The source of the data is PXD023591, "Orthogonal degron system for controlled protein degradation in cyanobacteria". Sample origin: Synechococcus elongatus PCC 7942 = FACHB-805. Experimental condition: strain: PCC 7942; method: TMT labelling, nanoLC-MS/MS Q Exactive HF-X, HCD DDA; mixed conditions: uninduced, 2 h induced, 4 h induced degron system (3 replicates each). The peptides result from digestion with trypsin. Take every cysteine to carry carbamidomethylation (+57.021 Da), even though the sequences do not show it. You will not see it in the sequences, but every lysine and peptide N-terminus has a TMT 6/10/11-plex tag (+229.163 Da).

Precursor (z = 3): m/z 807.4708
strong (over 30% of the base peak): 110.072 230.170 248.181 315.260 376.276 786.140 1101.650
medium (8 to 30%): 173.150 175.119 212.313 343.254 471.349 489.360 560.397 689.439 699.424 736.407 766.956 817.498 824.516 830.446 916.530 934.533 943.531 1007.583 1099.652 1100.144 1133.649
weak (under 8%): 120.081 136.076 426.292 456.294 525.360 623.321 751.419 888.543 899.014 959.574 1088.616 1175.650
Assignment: IM(ox)VAIDKSEAAQEALK, 99%
Theoretical neutral mass: 2419.3965 Da; Mass error: -2.4 ppm; Share of listed intensity explained: 53%; Bond coverage: 11 of 15; Observed mass: 2419.391 Da; Order not fixed by the main ion series: M2-V3, A4-K7
Fragment assignments: 230.170 intact tag, 315.260 a(1), 343.254 b(1), 376.276 y(1), 426.292 b(2)-CH4SO, 471.349 y(2)-H2O, 489.360 y(2), 525.360 b(3)-CH4SO, 560.397 y(3), 689.439 y(4), 786.140 precursor-CH4SO^3+, 817.498 y(5), 888.543 y(6), 916.530 y(13)^2+, 959.574 y(7), 1088.616 y(8), 1175.650 y(9)